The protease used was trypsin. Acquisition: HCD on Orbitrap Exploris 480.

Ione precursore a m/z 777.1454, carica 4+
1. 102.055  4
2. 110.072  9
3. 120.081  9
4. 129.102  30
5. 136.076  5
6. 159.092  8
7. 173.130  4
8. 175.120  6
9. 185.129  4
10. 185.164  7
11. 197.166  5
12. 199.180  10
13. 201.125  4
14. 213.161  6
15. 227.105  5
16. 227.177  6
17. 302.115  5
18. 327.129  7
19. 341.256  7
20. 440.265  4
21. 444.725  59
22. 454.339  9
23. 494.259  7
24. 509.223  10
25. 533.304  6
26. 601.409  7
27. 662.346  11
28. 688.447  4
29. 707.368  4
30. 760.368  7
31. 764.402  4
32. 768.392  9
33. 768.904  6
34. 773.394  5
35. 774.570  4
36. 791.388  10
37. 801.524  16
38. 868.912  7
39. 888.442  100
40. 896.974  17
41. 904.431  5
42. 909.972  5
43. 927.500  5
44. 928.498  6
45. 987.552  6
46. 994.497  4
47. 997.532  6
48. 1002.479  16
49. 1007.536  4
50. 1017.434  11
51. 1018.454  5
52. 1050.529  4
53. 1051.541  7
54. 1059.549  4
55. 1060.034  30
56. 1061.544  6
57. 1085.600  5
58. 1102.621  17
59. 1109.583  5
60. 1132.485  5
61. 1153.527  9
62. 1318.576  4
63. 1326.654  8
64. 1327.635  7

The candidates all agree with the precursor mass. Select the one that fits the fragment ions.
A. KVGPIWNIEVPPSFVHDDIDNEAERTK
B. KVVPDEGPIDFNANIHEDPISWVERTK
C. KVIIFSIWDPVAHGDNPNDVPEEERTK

C
Tally of matched b and y ions: 1 for A, 2 for B and 16 for C.

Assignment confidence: 99%
Assigned peaks: 888.442 -> y7 | 444.725 -> y7(2+) | 129.102 -> y1-18 | 1060.034 -> b19(2+) | 896.974 -> b16(2+) | 1102.621 -> b9 | 1002.479 -> y18(2+) | 801.524 -> b7 | 662.346 -> y5 | 199.180 -> int II-28 | 791.388 -> y6 | 110.072 -> imm(H) | 120.081 -> imm(F) | 454.339 -> b4 | 159.092 -> imm(W) | 601.409 -> b5 | 494.259 -> y8(2+) | 341.256 -> b3 | 185.164 -> int VI-28 | 327.129 -> int DNP | 213.161 -> int VI | 227.177 -> int II | 533.304 -> y4 | 1085.600 -> b9-17 | 1109.583 -> b20(2+) | 227.105 -> int PE | 302.115 -> int WD | 201.125 -> int SI | 688.447 -> b6 | 173.130 -> int SI-28 | 102.055 -> imm(E)